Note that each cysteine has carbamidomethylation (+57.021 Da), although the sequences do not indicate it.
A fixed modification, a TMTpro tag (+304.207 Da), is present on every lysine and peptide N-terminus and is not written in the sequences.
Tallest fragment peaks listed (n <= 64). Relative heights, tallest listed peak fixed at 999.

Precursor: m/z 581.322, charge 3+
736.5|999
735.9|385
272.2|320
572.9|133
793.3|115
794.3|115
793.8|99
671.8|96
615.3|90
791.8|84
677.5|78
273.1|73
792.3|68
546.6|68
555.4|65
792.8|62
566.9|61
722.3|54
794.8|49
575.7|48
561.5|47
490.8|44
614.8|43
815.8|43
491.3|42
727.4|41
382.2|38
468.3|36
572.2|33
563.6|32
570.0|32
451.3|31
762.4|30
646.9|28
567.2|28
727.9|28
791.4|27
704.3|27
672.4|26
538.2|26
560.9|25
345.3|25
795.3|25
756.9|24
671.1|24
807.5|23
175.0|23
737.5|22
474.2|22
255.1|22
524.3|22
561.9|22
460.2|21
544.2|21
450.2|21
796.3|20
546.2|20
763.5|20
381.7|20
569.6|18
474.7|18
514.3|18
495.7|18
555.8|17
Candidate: LRDTEATHIEPR
How sure: near certain
Runners-up: none
Formula: C68[13C]7H125N21[15N]2O24; Calculated mass: 1740.9443 Da; Cleavages seen: 4 of 11; Protein's organism: Streptomyces formicae; Neutral mass: 1740.944 Da; Residues whose order the peaks leave open: L1-H8
Peaks accounted for:
| m/z | ion |
|---|---|
| 175.0 | y1 |
| 272.2 | y2 |
| 514.3 | y4 |
| 615.3 | b8++ |
| 671.8 | b9++ |
| 735.9 | b10++ |

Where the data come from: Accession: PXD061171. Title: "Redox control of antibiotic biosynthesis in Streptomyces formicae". Organism: Streptomyces formicae. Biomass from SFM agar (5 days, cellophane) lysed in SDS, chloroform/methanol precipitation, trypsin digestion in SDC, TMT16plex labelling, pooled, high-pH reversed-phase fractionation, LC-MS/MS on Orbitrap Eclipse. Sample details: material: whole-cell biomass; medium: SFM agar; time: 5 days growth. The proteins were cleaved with trypsin. Fragmentation: CID; instrument: Orbitrap Eclipse. Fragment masses are of low resolution, good to about 0.5 m/z.